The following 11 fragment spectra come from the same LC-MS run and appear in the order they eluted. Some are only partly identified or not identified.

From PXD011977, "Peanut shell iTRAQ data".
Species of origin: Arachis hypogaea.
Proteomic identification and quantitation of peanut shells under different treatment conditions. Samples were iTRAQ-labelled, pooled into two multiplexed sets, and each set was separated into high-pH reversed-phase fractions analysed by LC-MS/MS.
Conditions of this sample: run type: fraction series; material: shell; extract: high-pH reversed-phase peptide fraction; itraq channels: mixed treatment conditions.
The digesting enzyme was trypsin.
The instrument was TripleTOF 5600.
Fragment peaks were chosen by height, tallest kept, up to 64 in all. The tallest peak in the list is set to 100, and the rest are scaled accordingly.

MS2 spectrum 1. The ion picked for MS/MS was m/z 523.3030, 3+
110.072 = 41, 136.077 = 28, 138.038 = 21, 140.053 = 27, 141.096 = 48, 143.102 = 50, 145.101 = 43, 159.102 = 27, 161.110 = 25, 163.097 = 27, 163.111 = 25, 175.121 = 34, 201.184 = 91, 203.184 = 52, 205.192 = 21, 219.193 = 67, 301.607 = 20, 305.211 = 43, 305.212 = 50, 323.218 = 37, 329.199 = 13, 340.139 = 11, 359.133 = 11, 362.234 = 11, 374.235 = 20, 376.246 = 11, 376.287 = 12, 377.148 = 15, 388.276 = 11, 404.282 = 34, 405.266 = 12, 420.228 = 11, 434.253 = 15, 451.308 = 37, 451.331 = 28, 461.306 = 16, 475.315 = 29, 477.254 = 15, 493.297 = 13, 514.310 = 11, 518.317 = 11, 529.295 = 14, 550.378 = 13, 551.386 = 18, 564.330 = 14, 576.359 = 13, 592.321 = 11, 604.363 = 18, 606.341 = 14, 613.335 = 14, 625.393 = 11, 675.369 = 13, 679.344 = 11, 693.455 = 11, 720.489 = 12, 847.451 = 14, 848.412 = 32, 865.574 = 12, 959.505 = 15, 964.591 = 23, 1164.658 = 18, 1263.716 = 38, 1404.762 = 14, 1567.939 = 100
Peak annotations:
175.121 → y1
720.489 → y3
964.591 → y5
1164.658 → y7
404.282 → b1
475.315 → b2
604.363 → b3
376.287 → a1
576.359 → a3
1567.939 → prec
305.212 → intact tag
Top candidate: [+304.2054]-VAEEDLK[+304.2054]R, 30%

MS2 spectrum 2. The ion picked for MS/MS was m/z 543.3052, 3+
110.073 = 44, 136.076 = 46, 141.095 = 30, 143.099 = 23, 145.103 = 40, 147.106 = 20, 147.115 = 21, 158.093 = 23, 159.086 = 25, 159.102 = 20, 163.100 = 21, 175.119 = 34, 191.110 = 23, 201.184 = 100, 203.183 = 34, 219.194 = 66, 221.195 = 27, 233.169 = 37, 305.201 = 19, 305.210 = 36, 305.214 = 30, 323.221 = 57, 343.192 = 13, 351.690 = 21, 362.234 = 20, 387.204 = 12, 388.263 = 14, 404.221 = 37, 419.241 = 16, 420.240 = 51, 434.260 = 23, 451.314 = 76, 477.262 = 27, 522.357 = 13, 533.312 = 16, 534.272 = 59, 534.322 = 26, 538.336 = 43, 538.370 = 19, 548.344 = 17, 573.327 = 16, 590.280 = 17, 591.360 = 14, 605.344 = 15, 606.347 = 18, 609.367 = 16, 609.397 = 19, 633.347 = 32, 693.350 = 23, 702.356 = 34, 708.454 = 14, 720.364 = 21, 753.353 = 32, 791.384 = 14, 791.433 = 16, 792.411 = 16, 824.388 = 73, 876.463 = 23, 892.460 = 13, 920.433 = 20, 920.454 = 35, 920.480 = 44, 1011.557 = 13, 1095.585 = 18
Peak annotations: no ion series assigned
Top candidate: none found

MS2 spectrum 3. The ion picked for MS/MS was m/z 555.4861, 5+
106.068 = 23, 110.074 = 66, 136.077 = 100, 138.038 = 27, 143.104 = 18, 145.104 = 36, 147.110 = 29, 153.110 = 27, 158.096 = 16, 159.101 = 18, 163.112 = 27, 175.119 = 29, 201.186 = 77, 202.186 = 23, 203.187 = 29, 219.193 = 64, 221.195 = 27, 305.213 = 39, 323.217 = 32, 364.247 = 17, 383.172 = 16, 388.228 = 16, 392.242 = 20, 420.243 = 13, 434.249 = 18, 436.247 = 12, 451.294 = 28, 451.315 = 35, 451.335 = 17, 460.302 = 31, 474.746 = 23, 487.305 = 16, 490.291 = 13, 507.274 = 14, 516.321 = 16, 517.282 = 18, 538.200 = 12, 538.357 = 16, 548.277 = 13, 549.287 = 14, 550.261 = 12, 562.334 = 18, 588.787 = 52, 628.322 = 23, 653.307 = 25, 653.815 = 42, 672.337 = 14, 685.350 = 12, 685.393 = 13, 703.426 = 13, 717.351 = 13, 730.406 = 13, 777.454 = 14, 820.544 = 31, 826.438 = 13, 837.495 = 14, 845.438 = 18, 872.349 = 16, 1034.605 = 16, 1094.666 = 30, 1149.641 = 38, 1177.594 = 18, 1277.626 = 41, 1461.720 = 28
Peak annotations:
451.315 → y1
820.544 → y5
460.302 → y6^2
1034.605 → y7
1149.641 → y8
434.249 → b1
549.287 → b2
474.746 → b5^2
588.787 → b7^2
653.307 → b8^2
1461.720 → b10
136.077 → immonium Y
305.213 → intact tag
Top candidate: [+304.2054]-EDENRLDEVGYDDVGGVRK[+304.2054], 90%

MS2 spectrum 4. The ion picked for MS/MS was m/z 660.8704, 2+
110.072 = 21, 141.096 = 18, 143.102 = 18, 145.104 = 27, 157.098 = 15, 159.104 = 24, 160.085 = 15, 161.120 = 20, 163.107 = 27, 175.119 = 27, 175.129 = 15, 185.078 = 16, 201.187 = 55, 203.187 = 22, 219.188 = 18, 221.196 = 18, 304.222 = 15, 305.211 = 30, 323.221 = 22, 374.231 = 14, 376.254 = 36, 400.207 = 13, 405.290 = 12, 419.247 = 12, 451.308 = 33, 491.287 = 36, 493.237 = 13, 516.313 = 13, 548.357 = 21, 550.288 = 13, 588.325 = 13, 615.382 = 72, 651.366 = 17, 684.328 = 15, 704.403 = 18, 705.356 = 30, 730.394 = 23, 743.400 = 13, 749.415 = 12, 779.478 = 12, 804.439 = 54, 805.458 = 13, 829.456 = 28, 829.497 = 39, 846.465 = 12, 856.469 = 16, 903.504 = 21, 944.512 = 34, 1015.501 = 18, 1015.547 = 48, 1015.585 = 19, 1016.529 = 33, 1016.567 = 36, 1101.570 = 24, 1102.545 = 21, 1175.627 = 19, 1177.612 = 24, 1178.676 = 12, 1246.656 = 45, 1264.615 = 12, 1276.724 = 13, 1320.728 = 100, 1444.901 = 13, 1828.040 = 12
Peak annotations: no ion series assigned
Top candidate: unassigned

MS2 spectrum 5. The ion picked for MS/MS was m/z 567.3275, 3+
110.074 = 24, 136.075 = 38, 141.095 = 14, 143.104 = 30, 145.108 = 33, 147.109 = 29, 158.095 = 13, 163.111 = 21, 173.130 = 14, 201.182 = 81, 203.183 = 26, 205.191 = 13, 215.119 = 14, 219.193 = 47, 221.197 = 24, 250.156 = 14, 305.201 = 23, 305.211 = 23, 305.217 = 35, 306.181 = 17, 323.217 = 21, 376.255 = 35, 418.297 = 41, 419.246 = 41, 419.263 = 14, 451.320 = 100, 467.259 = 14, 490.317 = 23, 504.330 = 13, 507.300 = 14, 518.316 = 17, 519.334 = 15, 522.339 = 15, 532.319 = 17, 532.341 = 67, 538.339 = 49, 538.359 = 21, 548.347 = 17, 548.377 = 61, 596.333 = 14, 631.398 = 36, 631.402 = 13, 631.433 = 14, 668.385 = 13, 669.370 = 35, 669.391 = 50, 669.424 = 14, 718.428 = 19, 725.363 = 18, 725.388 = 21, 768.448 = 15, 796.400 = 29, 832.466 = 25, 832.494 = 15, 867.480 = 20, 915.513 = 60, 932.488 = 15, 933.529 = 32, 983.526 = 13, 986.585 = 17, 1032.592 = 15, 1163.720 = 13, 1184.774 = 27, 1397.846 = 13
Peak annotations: no ion series assigned
Top candidate: none found

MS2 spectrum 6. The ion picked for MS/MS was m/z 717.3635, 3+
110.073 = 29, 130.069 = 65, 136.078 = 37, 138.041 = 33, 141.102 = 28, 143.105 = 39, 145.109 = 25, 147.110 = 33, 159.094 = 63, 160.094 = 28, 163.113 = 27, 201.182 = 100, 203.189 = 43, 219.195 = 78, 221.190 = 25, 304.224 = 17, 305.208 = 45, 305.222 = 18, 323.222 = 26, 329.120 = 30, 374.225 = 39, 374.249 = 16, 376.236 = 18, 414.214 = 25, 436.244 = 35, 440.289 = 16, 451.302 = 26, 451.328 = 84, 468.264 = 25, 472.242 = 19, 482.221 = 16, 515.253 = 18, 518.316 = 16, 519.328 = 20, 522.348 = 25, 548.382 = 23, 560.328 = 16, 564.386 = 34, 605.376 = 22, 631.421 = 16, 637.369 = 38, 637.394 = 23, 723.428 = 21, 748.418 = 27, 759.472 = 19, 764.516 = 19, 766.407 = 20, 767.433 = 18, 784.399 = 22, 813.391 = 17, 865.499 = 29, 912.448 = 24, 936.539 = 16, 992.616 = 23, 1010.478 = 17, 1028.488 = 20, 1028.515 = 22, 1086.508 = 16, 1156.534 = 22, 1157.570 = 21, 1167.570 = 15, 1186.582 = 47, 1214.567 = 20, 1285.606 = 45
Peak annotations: no ion series assigned
Top candidate: none found

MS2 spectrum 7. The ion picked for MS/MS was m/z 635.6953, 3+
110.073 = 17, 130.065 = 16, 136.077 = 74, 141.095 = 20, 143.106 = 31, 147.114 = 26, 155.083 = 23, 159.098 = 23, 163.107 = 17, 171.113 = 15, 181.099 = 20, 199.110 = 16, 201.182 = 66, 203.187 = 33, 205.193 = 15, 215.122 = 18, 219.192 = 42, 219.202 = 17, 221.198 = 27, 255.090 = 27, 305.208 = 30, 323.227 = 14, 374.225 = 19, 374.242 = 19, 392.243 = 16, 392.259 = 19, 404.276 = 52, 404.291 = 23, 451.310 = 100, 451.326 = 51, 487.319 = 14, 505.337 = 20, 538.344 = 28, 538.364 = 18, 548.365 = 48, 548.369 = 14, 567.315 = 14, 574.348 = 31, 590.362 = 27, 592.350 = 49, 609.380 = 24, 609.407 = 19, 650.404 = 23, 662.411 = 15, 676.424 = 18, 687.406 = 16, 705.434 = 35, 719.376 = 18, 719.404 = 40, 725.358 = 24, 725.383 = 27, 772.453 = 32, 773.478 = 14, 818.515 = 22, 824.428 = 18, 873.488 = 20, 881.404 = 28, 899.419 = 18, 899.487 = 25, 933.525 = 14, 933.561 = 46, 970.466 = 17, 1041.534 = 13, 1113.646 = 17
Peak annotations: no ion series assigned
Top candidate: unknown

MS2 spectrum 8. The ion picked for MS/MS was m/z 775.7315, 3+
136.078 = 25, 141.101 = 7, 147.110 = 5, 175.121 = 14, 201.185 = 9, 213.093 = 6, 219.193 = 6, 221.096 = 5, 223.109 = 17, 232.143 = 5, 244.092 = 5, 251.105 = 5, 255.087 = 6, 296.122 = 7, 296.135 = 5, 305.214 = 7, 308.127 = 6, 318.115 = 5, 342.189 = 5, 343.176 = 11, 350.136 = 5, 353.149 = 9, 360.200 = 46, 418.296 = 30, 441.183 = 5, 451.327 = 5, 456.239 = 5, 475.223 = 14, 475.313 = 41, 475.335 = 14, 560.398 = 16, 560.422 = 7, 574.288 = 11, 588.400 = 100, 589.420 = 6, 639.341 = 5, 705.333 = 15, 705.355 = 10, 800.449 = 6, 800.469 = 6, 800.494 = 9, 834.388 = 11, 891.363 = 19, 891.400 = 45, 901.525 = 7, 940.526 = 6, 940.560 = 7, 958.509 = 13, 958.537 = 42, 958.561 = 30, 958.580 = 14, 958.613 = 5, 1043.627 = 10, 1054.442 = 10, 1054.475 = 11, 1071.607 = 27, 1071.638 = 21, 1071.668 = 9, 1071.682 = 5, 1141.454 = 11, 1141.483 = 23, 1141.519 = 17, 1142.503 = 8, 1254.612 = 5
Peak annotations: no ion series assigned
Top candidate: no peptide assigned

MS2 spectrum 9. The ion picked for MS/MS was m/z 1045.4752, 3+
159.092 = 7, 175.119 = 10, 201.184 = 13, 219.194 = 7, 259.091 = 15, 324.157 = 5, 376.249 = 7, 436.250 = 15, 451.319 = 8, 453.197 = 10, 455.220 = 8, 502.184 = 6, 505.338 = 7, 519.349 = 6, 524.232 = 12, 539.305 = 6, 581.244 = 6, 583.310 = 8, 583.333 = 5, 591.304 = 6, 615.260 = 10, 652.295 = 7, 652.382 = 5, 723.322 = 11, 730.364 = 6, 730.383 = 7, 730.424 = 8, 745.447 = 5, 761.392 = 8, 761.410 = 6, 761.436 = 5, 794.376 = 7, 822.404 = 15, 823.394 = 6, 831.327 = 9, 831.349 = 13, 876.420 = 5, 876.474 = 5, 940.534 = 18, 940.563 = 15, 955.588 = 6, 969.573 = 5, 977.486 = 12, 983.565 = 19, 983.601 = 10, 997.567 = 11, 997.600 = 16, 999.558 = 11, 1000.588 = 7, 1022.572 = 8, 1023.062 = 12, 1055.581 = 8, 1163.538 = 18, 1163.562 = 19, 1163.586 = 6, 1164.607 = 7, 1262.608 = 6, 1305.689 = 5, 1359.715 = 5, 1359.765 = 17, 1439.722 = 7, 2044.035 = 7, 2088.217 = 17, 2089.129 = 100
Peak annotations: no ion series assigned
Top candidate: no reliable match

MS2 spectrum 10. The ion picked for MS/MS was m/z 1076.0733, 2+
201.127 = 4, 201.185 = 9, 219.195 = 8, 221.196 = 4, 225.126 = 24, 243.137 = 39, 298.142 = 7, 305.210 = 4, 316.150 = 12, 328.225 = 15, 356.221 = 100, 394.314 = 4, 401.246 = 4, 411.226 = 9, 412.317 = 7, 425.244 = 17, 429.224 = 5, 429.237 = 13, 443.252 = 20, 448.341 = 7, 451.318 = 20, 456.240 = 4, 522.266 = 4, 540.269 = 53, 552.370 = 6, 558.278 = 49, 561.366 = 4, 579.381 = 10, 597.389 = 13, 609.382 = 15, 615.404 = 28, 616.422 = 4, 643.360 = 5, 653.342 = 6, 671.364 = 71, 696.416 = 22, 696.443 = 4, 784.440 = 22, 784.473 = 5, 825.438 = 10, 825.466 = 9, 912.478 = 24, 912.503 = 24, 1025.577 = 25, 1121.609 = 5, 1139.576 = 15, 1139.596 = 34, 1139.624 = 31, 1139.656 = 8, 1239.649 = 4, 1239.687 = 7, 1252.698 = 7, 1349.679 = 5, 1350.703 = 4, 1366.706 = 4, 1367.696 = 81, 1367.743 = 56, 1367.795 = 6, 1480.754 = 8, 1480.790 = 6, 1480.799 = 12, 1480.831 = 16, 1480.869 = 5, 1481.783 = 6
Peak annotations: no ion series assigned
Top candidate: not identified

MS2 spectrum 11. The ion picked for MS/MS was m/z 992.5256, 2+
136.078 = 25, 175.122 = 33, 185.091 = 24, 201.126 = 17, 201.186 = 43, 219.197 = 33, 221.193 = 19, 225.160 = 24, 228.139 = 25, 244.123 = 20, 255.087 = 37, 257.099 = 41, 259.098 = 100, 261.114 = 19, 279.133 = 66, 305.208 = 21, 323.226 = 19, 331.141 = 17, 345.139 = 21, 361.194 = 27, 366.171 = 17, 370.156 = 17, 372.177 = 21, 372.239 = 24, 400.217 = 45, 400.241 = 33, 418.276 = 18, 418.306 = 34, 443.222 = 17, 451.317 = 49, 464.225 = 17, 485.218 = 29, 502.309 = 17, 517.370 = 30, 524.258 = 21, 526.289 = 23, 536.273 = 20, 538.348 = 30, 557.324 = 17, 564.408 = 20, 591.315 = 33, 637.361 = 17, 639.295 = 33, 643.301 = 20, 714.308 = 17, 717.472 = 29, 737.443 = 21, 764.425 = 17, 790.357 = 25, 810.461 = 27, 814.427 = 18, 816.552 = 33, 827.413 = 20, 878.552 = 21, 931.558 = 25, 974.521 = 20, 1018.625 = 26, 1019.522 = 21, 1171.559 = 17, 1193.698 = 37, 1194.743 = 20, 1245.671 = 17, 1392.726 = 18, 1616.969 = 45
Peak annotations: no ion series assigned
Top candidate: no confident match